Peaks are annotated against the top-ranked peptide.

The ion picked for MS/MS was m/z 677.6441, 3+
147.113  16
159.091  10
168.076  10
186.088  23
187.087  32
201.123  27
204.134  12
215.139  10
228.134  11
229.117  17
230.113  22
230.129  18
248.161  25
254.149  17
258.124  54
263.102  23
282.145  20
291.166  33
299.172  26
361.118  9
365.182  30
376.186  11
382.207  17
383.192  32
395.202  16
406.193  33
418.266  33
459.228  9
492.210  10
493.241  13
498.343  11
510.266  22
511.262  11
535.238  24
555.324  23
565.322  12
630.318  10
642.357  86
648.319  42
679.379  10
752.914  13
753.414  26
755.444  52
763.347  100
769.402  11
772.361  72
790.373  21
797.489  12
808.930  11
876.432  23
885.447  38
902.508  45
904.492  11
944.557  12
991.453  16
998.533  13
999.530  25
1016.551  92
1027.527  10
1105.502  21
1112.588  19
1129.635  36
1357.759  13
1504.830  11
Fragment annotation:
147.113  y1 +K
204.134  y2 +G
291.166  y3 +S
406.193  y4 +D
535.238  y5 +E
763.347  y7 +DL
876.432  y8 +I
991.453  y9 +D
1105.502  y10 +N
258.124  b2 +AW
648.319  b6
230.129  a2
361.118  int. MND
159.091  Imm-W
What it could be:
1) AWLGYGFMNDIDLEDSGK | confident, 99%
Molecular formula: C91H131N21O30S | Calculated mass: 2029.9091 Da | Precursor mass error: +0.7 ppm | Explained intensity: 26% | Bonds covered: 11 of 17 | Precursor neutral mass: 2029.910 Da
Looks chimeric with: QGLTQFDIINFISHGITK, charge 3, m/z 678.03; its peaks: b2 186.088, y2 248.161, b3 299.172, y4 418.266, y5 555.324, y6 642.357, y7 755.444, b7 790.373, y8 902.508, y9 1016.551, y10 1129.635

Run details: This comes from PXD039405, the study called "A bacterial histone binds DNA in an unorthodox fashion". Experimental condition: organism: Bdellovibrio bacteriovorus; material: cells; extract: whole cell extract; method: Q Exactive, HCD, 120 min gradient. Proteolytic enzyme: trypsin. Fragmentation by HCD.